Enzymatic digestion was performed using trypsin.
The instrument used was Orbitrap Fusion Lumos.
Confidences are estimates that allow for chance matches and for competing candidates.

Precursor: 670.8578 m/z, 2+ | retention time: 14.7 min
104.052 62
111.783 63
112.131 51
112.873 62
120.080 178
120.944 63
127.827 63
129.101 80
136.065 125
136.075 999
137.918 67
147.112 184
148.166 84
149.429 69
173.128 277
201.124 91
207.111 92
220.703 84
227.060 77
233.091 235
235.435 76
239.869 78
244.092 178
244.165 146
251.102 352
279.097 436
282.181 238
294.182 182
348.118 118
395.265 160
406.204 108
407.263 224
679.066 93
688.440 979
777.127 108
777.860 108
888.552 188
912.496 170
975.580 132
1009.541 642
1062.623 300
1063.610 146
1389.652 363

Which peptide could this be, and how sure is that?
YDSSSLPALLFK
Certainty: 0.99
Alternative assignments: none found

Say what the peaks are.
136.075 [immonium Y], 688.440 [y6], 279.097 [b2], 251.102 [a2], 1062.623 [y10], 173.128 [int. SL-28], 282.181 [int. LPA], 407.263 [y3], 888.552 [y8], 147.112 [y1], 294.182 [y2], 120.080 [immonium F], 395.265 [int. LPAL], 975.580 [y9], 348.118 [b3-18], 201.124 [int. SL], 129.101 [y1-18]

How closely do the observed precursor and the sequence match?
Against the calculated m/z of 670.8585, the error is -1.0 ppm.